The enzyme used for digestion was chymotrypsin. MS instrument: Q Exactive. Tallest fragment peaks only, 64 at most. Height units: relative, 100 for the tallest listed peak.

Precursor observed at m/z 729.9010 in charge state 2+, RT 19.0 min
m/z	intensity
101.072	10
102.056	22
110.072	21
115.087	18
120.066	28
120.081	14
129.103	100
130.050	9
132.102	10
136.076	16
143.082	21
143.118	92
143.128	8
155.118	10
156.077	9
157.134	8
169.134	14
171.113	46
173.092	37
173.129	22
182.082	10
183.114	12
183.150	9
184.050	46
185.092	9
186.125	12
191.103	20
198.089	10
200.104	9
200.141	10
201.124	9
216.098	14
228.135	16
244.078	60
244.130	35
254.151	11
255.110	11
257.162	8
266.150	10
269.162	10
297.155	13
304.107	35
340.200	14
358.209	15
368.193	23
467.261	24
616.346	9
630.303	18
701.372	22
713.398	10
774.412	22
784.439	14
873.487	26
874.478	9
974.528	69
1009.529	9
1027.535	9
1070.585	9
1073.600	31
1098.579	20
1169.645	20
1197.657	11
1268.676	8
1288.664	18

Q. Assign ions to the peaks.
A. 102.06 [y1-H2O], 115.09 [int(AA-CO)], 120.07 [y1], 143.08 [int(AA)], 143.12 [a2], 171.11 [b2], 173.09 [y2-H2O], 173.13 [int(TV-CO)], 183.11 [int(TV-H2O)], 191.10 [y2], 198.09 [int(GGT-H2O)], 200.14 [a3], 201.12 [int(TV)], 216.10 [int(GGT)], 228.14 [b3], 244.13 [y3-H2O], 368.19 [b5-H2O], 467.26 [b6-H2O], 616.35 [y13++], 774.41 [y8], 873.49 [y9], 974.53 [y10], 1009.53 [b11-H2O], 1027.54 [b11], 1073.60 [y11], 1098.58 [b12], 1197.66 [b13], 1268.68 [b14], 1288.66 [y14]

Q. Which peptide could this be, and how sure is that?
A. {"GLGGTVTVERGAVAAT": "99%"}

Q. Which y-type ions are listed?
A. y1, y2, y8, y9, y10, y11, y13 and y14.

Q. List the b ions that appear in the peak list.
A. b2, b3, b11, b12, b13 and b14.